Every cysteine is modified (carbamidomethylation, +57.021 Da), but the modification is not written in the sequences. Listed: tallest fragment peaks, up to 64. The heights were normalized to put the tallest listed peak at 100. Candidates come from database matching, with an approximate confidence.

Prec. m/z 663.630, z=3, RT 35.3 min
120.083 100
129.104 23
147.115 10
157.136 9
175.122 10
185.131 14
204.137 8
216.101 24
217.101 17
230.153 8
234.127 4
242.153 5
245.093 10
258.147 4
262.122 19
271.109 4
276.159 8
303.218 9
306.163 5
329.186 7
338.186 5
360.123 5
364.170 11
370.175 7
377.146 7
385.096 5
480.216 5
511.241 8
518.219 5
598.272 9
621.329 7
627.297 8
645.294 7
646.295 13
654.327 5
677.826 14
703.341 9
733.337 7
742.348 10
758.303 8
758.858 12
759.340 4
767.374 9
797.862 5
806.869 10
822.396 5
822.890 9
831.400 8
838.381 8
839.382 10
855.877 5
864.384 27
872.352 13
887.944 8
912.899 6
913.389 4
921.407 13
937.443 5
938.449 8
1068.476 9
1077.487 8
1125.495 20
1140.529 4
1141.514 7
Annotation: immonium F (120.083); y(1)-H2O (129.104); y(1) (147.115); y(2) (204.137); TK internal (230.153); a(2) (234.127); b(2)-NH3 (245.093); b(2) (262.122); b(3)-NH3 (360.123); y(3) (364.170); b(3) (377.146); y(4) (511.241); y(5) (598.272); y(11)++ (627.297); y(12)++ (677.826); y(13)-H2O++ (733.337); y(13)++ (742.348); y(6) (758.303); y(14)-H2O++ (797.862); y(14)++ (806.869); y(15)-NH3++ (855.877); b(7) (864.384); y(7) (872.352); b(8) (921.407); y(9) (1068.476); y(10) (1125.495)
Hits: {"FNDEETKGPVNCSFCGK": 0.99}
Modifications: only the fixed ones | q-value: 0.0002 | Precursor neutral mass: 1987.868 Da | Order not shown by the fragments: F1-N2, P9-V10

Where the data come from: Recorded for this sample: material: bacterial cells; medium: meat simulation medium; time: exponential growth phase. The sample was digested using trypsin. MS instrument: Q Exactive HF-X | fragmentation: HCD.